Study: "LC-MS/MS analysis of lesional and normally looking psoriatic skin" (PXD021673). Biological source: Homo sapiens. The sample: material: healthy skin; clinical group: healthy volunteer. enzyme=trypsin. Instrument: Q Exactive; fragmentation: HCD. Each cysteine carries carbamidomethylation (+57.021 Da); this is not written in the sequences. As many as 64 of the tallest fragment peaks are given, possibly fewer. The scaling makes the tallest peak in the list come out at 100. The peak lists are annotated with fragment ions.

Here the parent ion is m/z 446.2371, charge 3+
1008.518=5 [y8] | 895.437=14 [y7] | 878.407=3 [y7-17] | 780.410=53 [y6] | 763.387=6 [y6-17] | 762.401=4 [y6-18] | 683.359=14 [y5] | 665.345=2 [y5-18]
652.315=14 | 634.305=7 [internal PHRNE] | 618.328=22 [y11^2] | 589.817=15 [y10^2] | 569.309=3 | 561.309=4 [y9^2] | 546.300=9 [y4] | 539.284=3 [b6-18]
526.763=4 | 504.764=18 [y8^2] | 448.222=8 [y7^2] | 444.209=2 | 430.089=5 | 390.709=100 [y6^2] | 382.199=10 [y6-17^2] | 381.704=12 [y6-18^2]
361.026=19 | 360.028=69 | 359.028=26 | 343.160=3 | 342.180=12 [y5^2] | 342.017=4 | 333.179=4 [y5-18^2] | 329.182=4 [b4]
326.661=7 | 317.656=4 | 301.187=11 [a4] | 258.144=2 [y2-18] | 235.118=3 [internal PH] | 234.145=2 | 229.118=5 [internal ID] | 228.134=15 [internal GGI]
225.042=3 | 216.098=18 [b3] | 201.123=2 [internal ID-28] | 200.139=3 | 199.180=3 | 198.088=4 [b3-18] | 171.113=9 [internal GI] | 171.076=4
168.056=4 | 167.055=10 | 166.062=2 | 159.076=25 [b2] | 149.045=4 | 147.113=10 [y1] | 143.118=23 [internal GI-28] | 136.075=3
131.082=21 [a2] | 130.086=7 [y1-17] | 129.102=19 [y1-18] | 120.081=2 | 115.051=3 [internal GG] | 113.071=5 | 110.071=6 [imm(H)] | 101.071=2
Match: TGGIIDPHRNEK (near certain)
Mass error: -0.0 ppm
Cleavages seen: 9 of 11
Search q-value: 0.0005
Species: Homo sapiens
Observed mass: 1335.689 Da
Peptide ends: one end was not made by the enzyme
Order taken from the database: R9-E11